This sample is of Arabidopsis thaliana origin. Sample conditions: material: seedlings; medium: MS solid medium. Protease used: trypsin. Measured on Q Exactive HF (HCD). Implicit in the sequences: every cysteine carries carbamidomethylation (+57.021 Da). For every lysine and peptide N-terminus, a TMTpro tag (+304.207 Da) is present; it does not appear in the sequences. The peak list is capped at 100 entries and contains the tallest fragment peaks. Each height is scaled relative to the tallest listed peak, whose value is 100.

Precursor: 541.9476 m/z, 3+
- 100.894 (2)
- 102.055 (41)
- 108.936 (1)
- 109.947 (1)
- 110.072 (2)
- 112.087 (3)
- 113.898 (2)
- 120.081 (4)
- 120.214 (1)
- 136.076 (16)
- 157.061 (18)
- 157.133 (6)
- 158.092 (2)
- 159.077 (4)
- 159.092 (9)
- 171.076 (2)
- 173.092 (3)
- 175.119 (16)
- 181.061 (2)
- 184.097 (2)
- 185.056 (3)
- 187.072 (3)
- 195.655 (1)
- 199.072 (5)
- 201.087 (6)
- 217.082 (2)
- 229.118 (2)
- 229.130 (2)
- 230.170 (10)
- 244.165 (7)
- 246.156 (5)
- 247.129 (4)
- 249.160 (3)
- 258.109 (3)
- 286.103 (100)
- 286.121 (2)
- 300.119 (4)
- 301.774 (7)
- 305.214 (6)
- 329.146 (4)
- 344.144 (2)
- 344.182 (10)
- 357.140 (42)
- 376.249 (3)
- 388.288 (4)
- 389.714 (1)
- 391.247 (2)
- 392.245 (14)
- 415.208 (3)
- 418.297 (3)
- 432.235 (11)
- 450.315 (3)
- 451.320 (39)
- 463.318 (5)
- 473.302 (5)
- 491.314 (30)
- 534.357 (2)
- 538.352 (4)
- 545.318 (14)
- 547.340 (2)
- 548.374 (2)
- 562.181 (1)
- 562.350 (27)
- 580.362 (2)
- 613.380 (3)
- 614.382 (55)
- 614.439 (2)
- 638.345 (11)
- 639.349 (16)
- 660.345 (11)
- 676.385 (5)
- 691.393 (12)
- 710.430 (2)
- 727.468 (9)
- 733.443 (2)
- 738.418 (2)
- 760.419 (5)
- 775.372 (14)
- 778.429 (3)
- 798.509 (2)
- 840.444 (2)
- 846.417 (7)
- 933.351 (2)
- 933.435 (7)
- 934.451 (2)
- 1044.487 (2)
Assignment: SVAESADDLWAR, 99%
PTMs: only the fixed ones | Molecular formula: C64[13C]7H111N17[15N]2O24 | Calculated mass: 1622.8225 Da | Mass error: -0.9 ppm | Cleavages seen: 11 of 11 | Measured neutral mass: 1622.821 Da | Residues the ladder does not order: none
Peak labels:
- y1, 175.119
- y2, 246.156
- y3, 432.235
- y4, 545.318
- y5, 660.345
- y6, 775.372
- y8, 933.435
- b1, 392.245
- b2, 491.314
- b3, 562.350
- b4, 691.393
- b5, 778.429
- y1-NH3, 158.092
- y2-NH3, 229.130
- y3-NH3, 415.208
- b2-H2O, 473.302
- b5-H2O, 760.419
- a2, 463.318
- a3, 534.357
- internal DDL, 344.144
- imm E, 102.055
- imm R-NH3, 112.087
- imm W, 159.092
- whole tag, 305.214